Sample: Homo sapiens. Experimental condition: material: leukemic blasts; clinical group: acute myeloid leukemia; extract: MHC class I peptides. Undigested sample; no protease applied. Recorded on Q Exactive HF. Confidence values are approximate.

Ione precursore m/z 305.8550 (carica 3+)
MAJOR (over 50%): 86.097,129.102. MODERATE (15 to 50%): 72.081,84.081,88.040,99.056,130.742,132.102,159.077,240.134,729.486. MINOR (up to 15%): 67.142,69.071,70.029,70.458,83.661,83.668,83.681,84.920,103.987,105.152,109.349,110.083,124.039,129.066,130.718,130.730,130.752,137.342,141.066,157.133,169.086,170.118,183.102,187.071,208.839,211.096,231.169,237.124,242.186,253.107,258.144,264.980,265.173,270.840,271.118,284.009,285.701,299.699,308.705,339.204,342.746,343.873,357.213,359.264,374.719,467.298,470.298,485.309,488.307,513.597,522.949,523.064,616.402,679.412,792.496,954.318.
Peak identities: imm(V) 72.081; imm(K-NH3) 84.081; imm(L/I) 86.097; a1 88.040; y1 132.102; a2 159.077; b2 187.071; y2 231.169; internal-KE-H2O 240.134; internal-LK 242.186; internal-KE 258.144; y5-H2O²⁺ 299.699; y5²⁺ 308.705; internal-EKV-H2O 339.204; internal-EKV 357.213; y3 359.264; y4-H2O 470.298; internal-KEKV 485.309; y4 488.307; y5 616.402; y6 729.486
First choice: DALKEKVI (almost certain)
Mods: none | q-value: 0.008 | Protein match: S-adenosylmethionine synthase isoform type-2 (MAT2A, P31153) | Species: Homo sapiens